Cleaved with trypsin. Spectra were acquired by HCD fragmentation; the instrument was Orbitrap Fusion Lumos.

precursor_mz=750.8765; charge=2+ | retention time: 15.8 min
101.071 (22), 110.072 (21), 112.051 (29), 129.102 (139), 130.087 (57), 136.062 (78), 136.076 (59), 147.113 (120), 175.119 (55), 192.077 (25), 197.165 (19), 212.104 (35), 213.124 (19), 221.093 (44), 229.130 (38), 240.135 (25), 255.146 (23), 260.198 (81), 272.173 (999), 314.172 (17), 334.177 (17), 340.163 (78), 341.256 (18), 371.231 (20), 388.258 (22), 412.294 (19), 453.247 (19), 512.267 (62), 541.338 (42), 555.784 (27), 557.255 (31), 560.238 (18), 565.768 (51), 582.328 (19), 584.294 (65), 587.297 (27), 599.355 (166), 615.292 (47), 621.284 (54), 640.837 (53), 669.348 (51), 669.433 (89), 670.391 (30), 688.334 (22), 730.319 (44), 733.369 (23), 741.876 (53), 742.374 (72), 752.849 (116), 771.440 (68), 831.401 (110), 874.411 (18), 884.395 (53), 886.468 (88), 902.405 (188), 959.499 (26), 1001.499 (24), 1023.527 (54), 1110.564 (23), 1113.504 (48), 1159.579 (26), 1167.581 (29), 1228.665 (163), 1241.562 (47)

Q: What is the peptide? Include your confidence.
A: {"YGLGSHDTAPNQIK": "99%"}

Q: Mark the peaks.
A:
  101.071 immonium Q
  110.072 immonium H
  129.102 y1-H2O
  130.087 y1-NH3
  136.076 immonium Y
  147.113 y1
  212.104 internal PN
  221.093 b2
  260.198 y2
  334.177 b3
  340.163 internal PNQ
  371.231 y3-NH3
  388.258 y3
  453.247 internal PNQI
  512.267 y9 2+
  555.784 y10 2+
  557.255 b11 2+
  582.328 y5-NH3
  584.294 y11 2+
  587.297 a6
  599.355 y5
  615.292 b6
  621.284 b12 2+
  640.837 y12 2+
  669.348 y13 2+
  670.391 y6
  730.319 b7
  741.876 p-H2O 2+
  742.374 p-H2O 2+ isotope
  771.440 y7
  874.411 a9
  884.395 b9-H2O
  886.468 y8
  902.405 b9
  1023.527 y9
  1110.564 y10
  1113.504 b11
  1167.581 y11
  1241.562 b12
Further peaks fit a co-eluting peptide: KVLAEKPAEFDPR, 2+, precursor 750.41. Ions: y1 175.119, y2 272.173, b3 341.256, b4 412.294, b5 541.338, b6 669.433, y7 831.401, y8 959.499, y10 1159.579, b11 1228.665